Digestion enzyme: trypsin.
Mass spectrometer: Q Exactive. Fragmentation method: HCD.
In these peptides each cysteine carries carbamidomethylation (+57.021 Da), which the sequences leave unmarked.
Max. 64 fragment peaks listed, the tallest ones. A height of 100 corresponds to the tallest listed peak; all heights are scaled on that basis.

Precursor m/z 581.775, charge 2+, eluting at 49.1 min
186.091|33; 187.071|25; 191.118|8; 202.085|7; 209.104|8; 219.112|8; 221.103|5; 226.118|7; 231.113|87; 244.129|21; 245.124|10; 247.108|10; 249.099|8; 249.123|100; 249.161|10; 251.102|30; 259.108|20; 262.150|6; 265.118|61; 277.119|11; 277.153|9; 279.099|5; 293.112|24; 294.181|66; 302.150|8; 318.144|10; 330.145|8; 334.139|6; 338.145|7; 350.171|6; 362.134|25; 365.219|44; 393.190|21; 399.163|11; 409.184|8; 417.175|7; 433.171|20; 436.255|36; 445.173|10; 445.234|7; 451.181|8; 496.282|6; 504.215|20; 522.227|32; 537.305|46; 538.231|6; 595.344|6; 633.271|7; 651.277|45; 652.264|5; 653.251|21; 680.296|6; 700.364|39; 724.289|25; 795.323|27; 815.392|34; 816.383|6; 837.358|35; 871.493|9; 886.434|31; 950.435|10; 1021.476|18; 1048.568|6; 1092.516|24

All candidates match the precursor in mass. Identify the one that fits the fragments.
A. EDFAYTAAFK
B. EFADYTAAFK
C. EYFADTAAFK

Answer: B
How many b and y ions match? 5 for A, 8 for B and 5 for C.

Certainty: 0.99
Assignments:
ion	m/z
int. TAA-H2O	226.118
int. TAA	244.129
a2	249.123
b2-H2O	259.108
b2	277.119
y2-NH3	277.153
y2	294.181
b3-H2O	330.145
int. FAD	334.139
y3	365.219
y4	436.255
b4-H2O	445.173
int. ADYT	451.181
y5	537.305
y6	700.364
y7	815.392
y8	886.434
Further peaks fit a co-eluting peptide: DAEAEHAALWEEMSR/3 at m/z 582.26, with b2 187.071, y2 262.150, y3 393.190, y5 651.277, b6 653.251, b7 724.289, b8 795.323, y6 837.358, y7 950.435, y8 1021.476, y9 1092.516